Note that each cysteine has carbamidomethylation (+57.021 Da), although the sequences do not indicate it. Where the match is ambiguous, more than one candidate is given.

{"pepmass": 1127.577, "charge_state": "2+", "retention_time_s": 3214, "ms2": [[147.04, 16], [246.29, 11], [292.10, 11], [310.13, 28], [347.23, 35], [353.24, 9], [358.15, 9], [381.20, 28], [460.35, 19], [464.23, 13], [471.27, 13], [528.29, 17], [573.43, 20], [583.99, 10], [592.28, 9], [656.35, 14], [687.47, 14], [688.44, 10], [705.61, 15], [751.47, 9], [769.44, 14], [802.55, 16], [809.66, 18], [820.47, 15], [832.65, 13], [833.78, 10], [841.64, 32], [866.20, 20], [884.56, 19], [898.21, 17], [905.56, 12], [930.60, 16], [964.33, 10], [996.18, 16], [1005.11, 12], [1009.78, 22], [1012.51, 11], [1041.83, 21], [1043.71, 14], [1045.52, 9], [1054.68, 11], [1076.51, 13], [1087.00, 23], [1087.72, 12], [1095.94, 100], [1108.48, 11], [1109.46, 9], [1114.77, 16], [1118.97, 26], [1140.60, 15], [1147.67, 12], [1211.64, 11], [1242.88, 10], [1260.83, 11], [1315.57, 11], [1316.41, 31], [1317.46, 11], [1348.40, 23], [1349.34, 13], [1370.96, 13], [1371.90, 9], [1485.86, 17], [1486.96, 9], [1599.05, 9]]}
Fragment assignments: 147.04 is y(1) +K, 246.29 is y(2) +V, 347.23 is y(3) +T, 460.35 is y(4) +I, 573.43 is y(5) +L, 688.44 is y(6) +D, 802.55 is y(7) +N, 930.60 is y(8) +Q, 1043.71 is y(9) +L, 1114.77 is y(10) +A, 1242.88 is y(11) +Q, 1370.96 is y(12) +Q, 1485.86 is y(13) +D, 1599.05 is y(14) +L, 1041.83 is y(18)++, 310.13 is b(3) +GDH, 381.20 is b(4) +A, 528.29 is b(5) +M[+15.9949], 656.35 is b(6) +K, 769.44 is b(7) +L, 884.56 is b(8) +D, 1012.51 is b(9) +Q, 1140.60 is b(10) +Q, 1211.64 is b(11) +A, 841.64 is b(15)++, 898.21 is b(16)++ +L, 1005.11 is b(18)++ +IT, 1054.68 is b(19)++ +V, 292.10 is b(3)-H2O, 751.47 is b(7)-H2O, 353.24 is a(4), 1371.90 is y(12) iso1, 1486.96 is y(13) iso1
Ranking:
* GDHAM[+15.9949]KLDQQALQNDLITVK: 99%
Modified residues: oxidation on M5
Calculated mass: 2253.1423 Da
Matched intensity: 49%
Cleavages seen: 18 of 19
Protein: Uncharacterized protein (TGME49_258090, S8GBZ2)
Position in protein: 648-667
Species: Toxoplasma gondii
Neutral mass: 2253.139 Da
Residues whose order the peaks leave open: G1-D2

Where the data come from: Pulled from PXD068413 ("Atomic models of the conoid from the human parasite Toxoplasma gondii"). Material from Toxoplasma gondii was analysed. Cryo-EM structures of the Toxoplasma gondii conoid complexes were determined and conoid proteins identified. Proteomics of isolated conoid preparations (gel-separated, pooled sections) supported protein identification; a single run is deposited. Digestion was done with trypsin. Note that the instrument was Orbitrap Eclipse. Fragment tolerance: 0.5 m/z.